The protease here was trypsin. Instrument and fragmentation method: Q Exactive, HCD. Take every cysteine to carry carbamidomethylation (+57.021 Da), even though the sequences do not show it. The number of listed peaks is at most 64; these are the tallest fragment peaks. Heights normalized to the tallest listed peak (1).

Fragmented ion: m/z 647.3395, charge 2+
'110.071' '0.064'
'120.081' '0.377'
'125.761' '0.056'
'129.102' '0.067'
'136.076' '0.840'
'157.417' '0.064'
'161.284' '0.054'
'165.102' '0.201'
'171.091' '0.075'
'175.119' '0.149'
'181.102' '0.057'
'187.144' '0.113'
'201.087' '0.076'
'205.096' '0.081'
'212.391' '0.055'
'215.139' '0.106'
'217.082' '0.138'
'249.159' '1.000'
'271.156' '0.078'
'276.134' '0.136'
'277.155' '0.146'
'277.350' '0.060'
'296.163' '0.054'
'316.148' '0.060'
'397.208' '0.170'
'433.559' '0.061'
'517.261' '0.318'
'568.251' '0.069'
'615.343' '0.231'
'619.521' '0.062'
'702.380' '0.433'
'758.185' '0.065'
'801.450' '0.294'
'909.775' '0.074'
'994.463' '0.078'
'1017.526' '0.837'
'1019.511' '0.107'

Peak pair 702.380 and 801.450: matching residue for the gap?
A residue mass of 99.068, that of valine (V), matches the observed gap of 99.070.

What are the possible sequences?
YISEVSPTEIR
Reliability: very strong

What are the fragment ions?
a2	249.159
Imm-Y	136.076
y9	1017.526
y6	702.380
y7	801.450
y5	615.343
y1	175.119
b2	277.155
int(SE)	217.082

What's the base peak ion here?
m/z 249.159 is assigned as a2, that is, the first 2 residues (YI), charge 1+, minus CO.